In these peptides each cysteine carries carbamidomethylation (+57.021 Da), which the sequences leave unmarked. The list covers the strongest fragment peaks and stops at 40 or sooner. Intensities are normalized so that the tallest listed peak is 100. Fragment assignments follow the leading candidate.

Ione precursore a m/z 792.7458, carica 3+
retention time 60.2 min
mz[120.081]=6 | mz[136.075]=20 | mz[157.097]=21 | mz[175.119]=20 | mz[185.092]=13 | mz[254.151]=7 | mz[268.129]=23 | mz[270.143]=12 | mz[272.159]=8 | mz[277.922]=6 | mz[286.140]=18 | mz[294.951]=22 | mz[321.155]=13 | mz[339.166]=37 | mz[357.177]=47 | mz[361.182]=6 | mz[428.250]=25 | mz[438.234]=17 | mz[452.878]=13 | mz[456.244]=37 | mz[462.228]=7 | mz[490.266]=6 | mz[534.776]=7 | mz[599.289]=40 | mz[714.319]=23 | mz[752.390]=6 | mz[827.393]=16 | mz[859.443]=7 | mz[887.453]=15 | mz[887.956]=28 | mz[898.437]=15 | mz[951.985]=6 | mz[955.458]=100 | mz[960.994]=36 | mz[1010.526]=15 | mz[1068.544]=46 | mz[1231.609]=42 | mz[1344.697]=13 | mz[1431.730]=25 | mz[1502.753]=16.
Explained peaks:
175.12 y1
361.18 y3
462.23 y4
599.29 y5
714.32 y6
827.39 y7
898.44 y8
955.46 y9
1068.54 y10
534.78 y10²⁺
1231.61 y11
1344.70 y12
1431.73 y13
1502.75 y14
887.45 y17²⁺
960.99 y18²⁺
1010.53 y19²⁺
185.09 b2
286.14 b3
357.18 b4
456.24 b5
951.99 y18-H2O²⁺
268.13 b3-H2O
339.17 b4-H2O
438.23 b5-H2O
157.10 a2
428.25 a5
254.15 internal TAV-H2O
270.14 internal PTA
272.16 internal TAV
120.08 imm(F)
136.08 imm(Y)
887.96 y17²⁺ iso1
Best candidate: SPTAVFGTLASLYLGALDHTADR
Reliability: high
Modified residues: none; Chemical formula: C106H166N28O34; Theoretical neutral mass: 2375.2121 Da; Cleavages seen: 18 of 22; Taxon: Homo sapiens; Precursor neutral mass: 2375.216 Da; Order not shown by the fragments: S1-P2, G7-L9, A21-D22

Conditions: Source species: Homo sapiens. Fragmented by HCD.